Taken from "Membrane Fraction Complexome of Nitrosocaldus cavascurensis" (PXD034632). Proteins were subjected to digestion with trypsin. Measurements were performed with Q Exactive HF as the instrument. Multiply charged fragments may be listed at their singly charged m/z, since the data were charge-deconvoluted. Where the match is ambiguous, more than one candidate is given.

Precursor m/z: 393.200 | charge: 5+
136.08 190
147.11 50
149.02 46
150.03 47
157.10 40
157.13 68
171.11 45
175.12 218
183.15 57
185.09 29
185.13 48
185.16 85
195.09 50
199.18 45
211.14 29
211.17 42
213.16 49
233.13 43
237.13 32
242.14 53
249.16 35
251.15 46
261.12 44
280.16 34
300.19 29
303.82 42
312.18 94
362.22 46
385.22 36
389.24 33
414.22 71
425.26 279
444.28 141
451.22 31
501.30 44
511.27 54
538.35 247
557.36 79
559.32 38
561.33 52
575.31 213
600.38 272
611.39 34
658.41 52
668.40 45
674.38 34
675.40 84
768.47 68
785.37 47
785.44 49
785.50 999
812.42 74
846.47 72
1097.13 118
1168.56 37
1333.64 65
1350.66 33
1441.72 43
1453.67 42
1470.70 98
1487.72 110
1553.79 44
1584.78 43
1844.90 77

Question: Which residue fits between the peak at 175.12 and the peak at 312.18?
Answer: Peak-to-peak difference 137.06; matches histidine (H), residue mass 137.06.

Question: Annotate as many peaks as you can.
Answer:
ion	m/z
Y immonium	136.08
a2+	171.11
y1+	175.12
y2+	312.18
internal YIH	414.22
y3+	425.26
internal PYIH	511.27
y4+	538.35
y5+	675.40
y7+	846.47
y11-NH3+	1333.64
y11+	1350.66
y12-NH3+	1470.70
y12+	1487.72

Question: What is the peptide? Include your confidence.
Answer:
#1 TPYIHFENNNGHIIHR: 0.99

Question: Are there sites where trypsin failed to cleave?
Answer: No missed cleavages.

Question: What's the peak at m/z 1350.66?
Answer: The ion y11+ gives the peak at m/z 1350.66; it corresponds to the last 11 residues (FENNNGHIIHR), charge 1+.